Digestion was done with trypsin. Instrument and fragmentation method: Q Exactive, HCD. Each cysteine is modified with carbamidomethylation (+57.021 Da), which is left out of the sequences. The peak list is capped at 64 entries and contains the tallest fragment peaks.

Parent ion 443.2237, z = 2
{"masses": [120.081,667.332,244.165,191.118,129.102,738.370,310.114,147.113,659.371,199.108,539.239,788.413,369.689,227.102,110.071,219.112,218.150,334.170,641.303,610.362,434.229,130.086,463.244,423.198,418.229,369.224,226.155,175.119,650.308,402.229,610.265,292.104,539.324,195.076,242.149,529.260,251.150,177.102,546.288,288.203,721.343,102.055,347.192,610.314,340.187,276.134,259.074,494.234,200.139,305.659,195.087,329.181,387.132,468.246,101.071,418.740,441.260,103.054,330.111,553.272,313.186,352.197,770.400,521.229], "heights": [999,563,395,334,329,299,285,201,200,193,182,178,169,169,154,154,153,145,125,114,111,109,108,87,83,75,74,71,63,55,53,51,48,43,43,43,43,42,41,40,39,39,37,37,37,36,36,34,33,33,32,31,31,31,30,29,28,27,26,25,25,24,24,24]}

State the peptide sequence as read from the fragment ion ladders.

For the precursor at m/z 443.2237 in charge state 2+, the neutral mass is 884.433 Da.

For the y series, read from the C-terminus and start from water plus a proton (19.018):
y1 147.113: +128.095 = K
y3 463.244: +316.131 = a gap (could be C(+57.02) + R, in either order)
y4 610.314: +147.070 = F
y5 667.332: +57.018 = G
y6 738.370: +71.038 = A
What is left from the last y ion to MH+: 147.07 = F

b ladder (N-terminus first), start = proton (1.007):
b2 219.112: +218.105 = a gap (could be A + F, in either order)
b3 276.134: +57.022 = G
b4 423.198: +147.064 = F
Going from the last b ion to the whole peptide (MH+ minus water): 444.23 = an unread stretch

What the steps support is FAGF[316.131]K; they leave the rest open.

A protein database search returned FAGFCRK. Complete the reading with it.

C(cam)R weighs 316.132, for the gap of 316.131.
Total: 884.433 Da calculated, 884.433 Da from the precursor.

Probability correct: 0.98
Marked peaks:
ion	m/z
imm(F)	120.081
y1-H2O	129.102
y1-NH3	130.086
y1	147.113
a2	191.118
b2	219.112
b3	276.134
y4^2	305.659
y5^2	334.170
y6^2	369.689
b4	423.198
y3	463.244
int. GFCR	521.229
y4	610.314
y5-NH3	650.308
y5	667.332
y6-NH3	721.343
y6	738.370